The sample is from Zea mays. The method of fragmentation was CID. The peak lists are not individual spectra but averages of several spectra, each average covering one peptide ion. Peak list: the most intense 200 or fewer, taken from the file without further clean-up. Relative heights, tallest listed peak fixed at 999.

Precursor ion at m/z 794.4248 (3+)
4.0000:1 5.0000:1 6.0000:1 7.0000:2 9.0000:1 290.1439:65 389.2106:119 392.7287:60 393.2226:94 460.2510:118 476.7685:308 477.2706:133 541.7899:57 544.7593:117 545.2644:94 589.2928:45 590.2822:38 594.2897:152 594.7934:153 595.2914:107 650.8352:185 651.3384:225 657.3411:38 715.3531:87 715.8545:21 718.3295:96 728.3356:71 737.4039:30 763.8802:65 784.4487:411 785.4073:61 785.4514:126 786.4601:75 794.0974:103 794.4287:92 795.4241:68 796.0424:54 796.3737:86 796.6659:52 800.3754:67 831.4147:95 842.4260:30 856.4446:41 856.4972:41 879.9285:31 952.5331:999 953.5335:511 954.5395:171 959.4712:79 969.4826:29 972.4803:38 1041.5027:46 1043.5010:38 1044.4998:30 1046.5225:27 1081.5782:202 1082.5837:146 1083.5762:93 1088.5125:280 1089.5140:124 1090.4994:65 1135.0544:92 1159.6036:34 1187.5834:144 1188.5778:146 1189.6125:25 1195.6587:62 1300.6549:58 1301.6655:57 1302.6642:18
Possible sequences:
1. FAAVAEEIQEVLEPAPAVDAIAK (very strong)
Modifications: none
Calculated monoisotopic mass: 2380.2526 Da
Explained intensity: 64%
Explained peaks: 290.14 b3, 389.21 b4, 392.73 y8++, 460.25 b5, 476.77 y10++, 477.27 y10++ iso1, 589.29 b6, 718.33 b7, 784.45 y8, 785.45 y8 iso1, 786.46 y8 iso2, 831.41 b8, 952.53 y10, 953.53 y10 iso1, 954.54 y10 iso2, 959.47 b9, 1081.58 y11, 1082.58 y11 iso1, 1083.58 y11 iso2, 1088.51 b10, 1089.51 b10 iso1, 1090.50 b10 iso2, 1187.58 b11, 1188.58 b11 iso1, 1300.65 b12, 1301.67 b12 iso1, 1302.66 b12 iso2